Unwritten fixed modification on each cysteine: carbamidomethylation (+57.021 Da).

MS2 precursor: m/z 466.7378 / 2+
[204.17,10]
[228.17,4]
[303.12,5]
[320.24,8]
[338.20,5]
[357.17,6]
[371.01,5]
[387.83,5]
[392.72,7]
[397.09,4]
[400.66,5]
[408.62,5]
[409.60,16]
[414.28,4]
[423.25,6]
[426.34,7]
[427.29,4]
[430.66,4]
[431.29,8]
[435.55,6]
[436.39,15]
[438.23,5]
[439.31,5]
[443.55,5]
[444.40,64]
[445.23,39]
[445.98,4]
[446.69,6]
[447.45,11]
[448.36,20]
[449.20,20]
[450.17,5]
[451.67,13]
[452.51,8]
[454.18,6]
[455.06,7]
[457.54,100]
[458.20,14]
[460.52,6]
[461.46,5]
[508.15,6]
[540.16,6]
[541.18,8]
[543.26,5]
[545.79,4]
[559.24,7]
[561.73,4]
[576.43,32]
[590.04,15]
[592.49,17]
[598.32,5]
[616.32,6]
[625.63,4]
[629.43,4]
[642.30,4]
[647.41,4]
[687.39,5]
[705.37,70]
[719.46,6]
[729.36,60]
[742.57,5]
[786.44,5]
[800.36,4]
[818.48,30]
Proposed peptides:
  [Carbamyl]-ALEDSGIGK, fairly high, 85%
  something else, very low, 15%
PTMs: carbamylation on the N-terminus
Chemical formula: C38H65N11O16
Error: -0.0 ppm
Explained intensity: 46%
Backbone bonds with an ion: 7 of 8
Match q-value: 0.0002
Protein match: Aconitate hydratase A (citB, P09339)
Residues: 33-41
Peak labels:
* 457.54 = precursor-H2O^2
* 705.37 = y_7
* 729.36 = b_7
* 576.43 = y_6
* 818.48 = y_8
* 409.60 = y_8^2
* 204.17 = y_2
* 541.18 = b_5-H2O
* 559.24 = b_5
* 357.17 = b_3
* 616.32 = b_6
* 454.18 = b_4-H2O
* 786.44 = b_8
* 687.39 = y_7-H2O
* 598.32 = b_6-H2O
* 228.17 = b_2

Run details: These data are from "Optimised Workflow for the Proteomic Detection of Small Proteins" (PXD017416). This sample is of Bacillus subtilis subsp. subtilis str. 168 origin. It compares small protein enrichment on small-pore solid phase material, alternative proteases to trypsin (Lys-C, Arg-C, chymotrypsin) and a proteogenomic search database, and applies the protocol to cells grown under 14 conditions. Sample conditions: strain: 168 trp+; material: cells; extract: Lys-C digest; method: LTQ Orbitrap Elite, CID. Digestion protease: trypsin. MS2 fragmentation method: CID. The fragment scans are low resolution (about ±0.5 m/z).